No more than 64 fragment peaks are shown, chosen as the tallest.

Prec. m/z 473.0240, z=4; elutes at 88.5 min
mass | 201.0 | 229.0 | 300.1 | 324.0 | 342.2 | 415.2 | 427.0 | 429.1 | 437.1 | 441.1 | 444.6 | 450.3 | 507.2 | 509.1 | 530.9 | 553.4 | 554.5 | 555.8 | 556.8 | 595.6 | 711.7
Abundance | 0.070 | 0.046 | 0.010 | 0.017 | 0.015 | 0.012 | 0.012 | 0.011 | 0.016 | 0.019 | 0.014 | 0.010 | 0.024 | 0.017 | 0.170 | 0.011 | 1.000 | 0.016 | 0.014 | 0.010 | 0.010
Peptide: DLAAKFPLQKMPVFVGK
Estimated probability: 99%
Theoretical neutral mass: 1888.0645 Da; Precursor mass error: +1.3 ppm; Share of listed intensity explained: 86%; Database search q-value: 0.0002; Organism: Schizosaccharomyces pombe
Labelled peaks: 554.5 y15+++, 530.9 y14+++, 201.0 a2, 229.0 b2, 507.2 y13+++

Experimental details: The sample comes from Schizosaccharomyces pombe OY26. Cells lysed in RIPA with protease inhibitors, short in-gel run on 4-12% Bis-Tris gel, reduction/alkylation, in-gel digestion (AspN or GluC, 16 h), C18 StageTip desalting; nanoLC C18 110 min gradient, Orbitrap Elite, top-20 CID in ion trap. Sample details: strain: oy26; material: whole cell lysate; extract: in-gel digest with AspN. Proteolysis was carried out with Asp-N. Instrument and fragmentation method: LTQ Orbitrap Elite, CID. Expect fragment mass errors of up to 0.5 m/z.